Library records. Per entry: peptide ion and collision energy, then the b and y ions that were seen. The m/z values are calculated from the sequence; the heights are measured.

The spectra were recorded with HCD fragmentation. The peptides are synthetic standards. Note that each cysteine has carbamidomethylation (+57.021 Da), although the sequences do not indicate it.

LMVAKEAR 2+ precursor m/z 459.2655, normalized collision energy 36
574.331=100.0 <y5>
673.399=96.0 <y6>
245.132=42.0 <b2>
246.156=41.0 <y2>
503.294=31.0 <y4>
804.440=27.0 <y7>
175.119=26.0 <y1>
375.199=18.0 <y3>
287.669=12.0 <y5 2+>
337.203=12.0 <y6 2+>
402.723=12.0 <y7 2+>
252.150=4.0 <y4 2+>
344.200=4.0 <b3>
272.170=2.0 <b5 2+>

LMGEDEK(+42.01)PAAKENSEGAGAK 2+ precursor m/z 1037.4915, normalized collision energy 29
1229.612=100.0 <y13>
915.429=21.0 <y18 2+>
845.371=18.0 <b7>
990.485=14.0 <y10>
822.397=13.0 <y16 2+>
700.362=12.0 <y14 2+>
862.390=12.0 <y9>
1399.718=11.0 <y14>
1061.522=10.0 <y11>
275.171=9.0 <y3>
403.230=9.0 <y5>
733.348=8.0 <y8>
764.884=8.0 <y15 2+>
980.949=8.0 <y19 2+>
615.310=7.0 <y13 2+>
546.223=6.0 <b5>
619.305=6.0 <y7>
1212.593=6.0 <b11>
1132.559=5.0 <y12>
245.132=3.0 <b2>
532.273=3.0 <y6>
675.265=3.0 <b6>
1084.498=3.0 <b10>
147.113=2.0 <y1>
218.150=2.0 <y2>
302.153=2.0 <b3>
346.208=2.0 <y4>
431.196=2.0 <b4>
886.919=2.0 <y17 2+>
1013.461=2.0 <b9>

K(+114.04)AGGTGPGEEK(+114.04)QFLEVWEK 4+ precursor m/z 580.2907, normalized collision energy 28
690.346=100.0 <y5>
586.294=66.0 <b6>
803.430=53.0 <y6>
684.829=50.0 <b12 2+>
758.363=49.0 <b13 2+>
561.303=44.0 <y4>
462.235=33.0 <y3>
950.498=27.0 <y7>
866.931=17.0 <y13 2+>
529.273=16.0 <b5>
620.799=15.0 <b11 2+>
818.404=15.0 <y12 2+>
276.155=12.0 <y2>
147.113=11.0 <y1>
578.290=11.0 <y13 3+>
740.369=11.0 <b8>
660.851=8.0 <y9 2+>
314.182=7.0 <b2>
402.219=7.0 <y6 2+>
869.411=7.0 <b9>
879.426=7.0 <b15 2+>
895.441=7.0 <y14 2+>
814.905=5.0 <b14 2+>
998.454=5.0 <b10>
428.225=4.0 <b4>
435.209=4.0 <b9 2+>
1078.557=4.0 <y8>
281.155=3.0 <y4 2+>
370.688=3.0 <b8 2+>
456.888=3.0 <b12 3+>
475.753=3.0 <y7 2+>

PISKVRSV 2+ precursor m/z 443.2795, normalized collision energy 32
675.415=100.0 <y6>
788.499=23.0 <y7>
211.144=11.0 <b2>
460.288=8.0 <y4>
588.383=8.0 <y5>
394.753=6.0 <y7 2+>
338.211=4.0 <y6 2+>
298.176=3.0 <b3>
361.219=3.0 <y3>

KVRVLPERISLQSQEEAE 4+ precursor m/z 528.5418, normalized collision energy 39
148.060=100.0 <y1>
710.443=52.0 <b12 2+>
646.414=36.0 <b11 2+>
219.098=29.0 <y2>
817.989=25.0 <b14 2+>
882.510=24.0 <b15 2+>
753.959=22.0 <b13 2+>
589.872=12.0 <b10 2+>
473.965=7.0 <b12 3+>
489.814=7.0 <b8 2+>
947.031=6.0 <b16 2+>
502.975=4.0 <b13 3+>
384.272=3.0 <b3>
431.278=3.0 <b11 3+>
596.424=3.0 <b5>
298.716=2.0 <b5 2+>
393.584=2.0 <b10 3+>
588.676=2.0 <b15 3+>
822.520=2.0 <b7>
228.171=1.0 <b2>

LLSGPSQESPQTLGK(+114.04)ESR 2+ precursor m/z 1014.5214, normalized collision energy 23
901.437=100.0 <y16 2+>
1129.596=54.0 <y9>
690.353=48.0 <y5>
857.921=41.0 <y15 2+>
1216.628=36.0 <y10>
829.411=29.0 <y14 2+>
899.447=22.0 <b9>
812.415=21.0 <b8>
1345.671=18.0 <y11>
957.979=15.0 <y17 2+>
904.485=13.0 <y7>
1338.690=13.0 <b13>
262.151=12.0 <y2>
391.194=11.0 <y3>
683.372=9.0 <b7>
803.437=8.0 <y6>
1124.558=5.0 <b11>
1225.606=5.0 <b12>
1473.729=5.0 <y12>
175.119=4.0 <y1>
633.331=4.0 <y4>
1766.892=4.0 <b16>

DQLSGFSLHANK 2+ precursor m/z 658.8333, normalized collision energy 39
244.093=100.0 <b2>
147.113=77.0 <y1>
469.252=28.0 <y4>
960.490=22.0 <y9>
261.156=15.0 <y2>
601.320=13.0 <y11 2+>
332.193=12.0 <y3>
357.177=12.0 <b3>
669.368=12.0 <y6>
873.458=11.0 <y8>
1073.574=11.0 <y10>
582.336=7.0 <y5>
816.436=6.0 <y7>

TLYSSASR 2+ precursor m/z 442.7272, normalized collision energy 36
670.315=100.0 <y6>
507.252=45.0 <y5>
175.119=23.0 <y1>
215.139=16.0 <b2>
420.220=14.0 <y4>
333.188=4.0 <y3>
783.400=4.0 <y7>
262.151=3.0 <y2>

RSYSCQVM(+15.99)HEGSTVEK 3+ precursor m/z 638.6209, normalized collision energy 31
147.113=100.0 <y1>
782.325=77.0 <b6>
886.427=73.0 <y8>
620.325=64.0 <y6>
749.368=53.0 <y7>
276.155=51.0 <y2>
881.393=51.0 <b7>
770.319=48.0 <b13 2+>
647.769=47.0 <b10 2+>
884.375=45.0 <b15 2+>
443.717=42.0 <y8 2+>
1033.462=37.0 <y9>
517.235=36.0 <y9 2+>
654.266=34.0 <b5>
1028.429=34.0 <b8>
630.798=31.0 <y11 2+>
819.854=29.0 <b14 2+>
583.247=27.0 <b9 2+>
676.280=26.0 <b11 2+>
719.796=22.0 <b12 2+>
441.200=19.0 <b7 2+>
391.666=18.0 <b6 2+>
494.236=18.0 <b4>
754.329=16.0 <y13 2+>
327.637=9.0 <b5 2+>
514.718=9.0 <b8 2+>
566.769=9.0 <y10 2+>
1132.530=8.0 <y10>
407.204=7.0 <b3>
375.224=6.0 <y3>

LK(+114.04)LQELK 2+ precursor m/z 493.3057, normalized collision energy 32
147.113=100.0 <y1>
260.197=96.0 <y2>
630.382=47.0 <y5>
726.414=42.0 <b5>
839.499=20.0 <b6>
356.229=12.0 <b2>
597.372=8.0 <b4>
517.298=6.0 <y4>
363.711=3.0 <b5 2+>